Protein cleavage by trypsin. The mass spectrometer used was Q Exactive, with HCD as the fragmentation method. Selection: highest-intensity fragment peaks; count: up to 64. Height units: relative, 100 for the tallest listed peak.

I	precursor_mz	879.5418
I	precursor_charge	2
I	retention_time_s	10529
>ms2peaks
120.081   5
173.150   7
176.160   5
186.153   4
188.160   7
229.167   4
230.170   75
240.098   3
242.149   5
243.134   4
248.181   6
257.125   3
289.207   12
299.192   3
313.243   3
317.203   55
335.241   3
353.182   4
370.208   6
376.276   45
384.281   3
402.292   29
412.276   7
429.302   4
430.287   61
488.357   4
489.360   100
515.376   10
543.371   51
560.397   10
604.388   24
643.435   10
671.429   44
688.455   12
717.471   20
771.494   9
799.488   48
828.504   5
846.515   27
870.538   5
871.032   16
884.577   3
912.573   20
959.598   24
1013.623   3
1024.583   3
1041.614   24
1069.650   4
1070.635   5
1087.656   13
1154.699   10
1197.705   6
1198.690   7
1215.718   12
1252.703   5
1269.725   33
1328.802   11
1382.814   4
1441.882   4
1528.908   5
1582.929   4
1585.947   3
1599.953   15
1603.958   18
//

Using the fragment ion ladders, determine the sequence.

The precursor ion at m/z 879.5418 carries charge 2+, so its neutral mass is 1757.069 Da.

Here is the y series, read from the C-terminus and starting from water plus a proton (19.018):
y1 376.276: +357.258 = K(+229.16)
y2 489.360: +113.084 = L/I
y3 604.388: +115.028 = D
y4 717.471: +113.083 = L/I
y5 846.515: +129.044 = E
y6 959.598: +113.083 = L/I
y7 1087.656: +128.058 = Q
y8 1215.718: +128.062 = Q
y9 1328.802: +113.084 = L/I
y10 1441.882: +113.080 = L/I
Final y -> MH+: 316.19 = S with the terminal +229.16

b ions, from the N-terminus, starting at a proton (1.007):
b1 317.203: +316.196 = S with the terminal +229.16
b2 430.287: +113.084 = L/I
b3 543.371: +113.084 = L/I
b4 671.429: +128.058 = Q
b5 799.488: +128.059 = Q
b6 912.573: +113.085 = L/I
b7 1041.614: +129.041 = E
b8 1154.699: +113.085 = L/I
b9 1269.725: +115.026 = D
b10 1382.814: +113.089 = L/I
MH+ - H2O - last b ion: 357.25 = K(+229.16)

The assignment is (+229.16)-SILQQIELDLK(+229.16), and calculation gives its mass as 1757.070 Da. The ladders do not distinguish L from I.

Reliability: 99%
Fragment annotation: cleaved tag at 230.170, int. LQ at 242.149, int. IE at 243.134, int. QQ at 257.125, a1 at 289.207, b1 at 317.203, int. LQQ at 370.208, y1 at 376.276, a2 at 402.292, b2-H2O at 412.276, b2 at 430.287, y2 at 489.360, a3 at 515.376, b3 at 543.371, y3 at 604.388, a4 at 643.435, b4 at 671.429, y4 at 717.471, a5 at 771.494, b5 at 799.488, y5-H2O at 828.504, y5 at 846.515, precursor-H2O++ at 870.538, precursor-NH3++ at 871.032, a6 at 884.577, b6 at 912.573, y6 at 959.598, a7 at 1013.623, b7-NH3 at 1024.583, b7 at 1041.614, y7-H2O at 1069.650, y7-NH3 at 1070.635, y7 at 1087.656, b8 at 1154.699, y8-H2O at 1197.705, y8-NH3 at 1198.690, y8 at 1215.718, b9-NH3 at 1252.703, b9 at 1269.725, y9 at 1328.802, b10 at 1382.814, y10 at 1441.882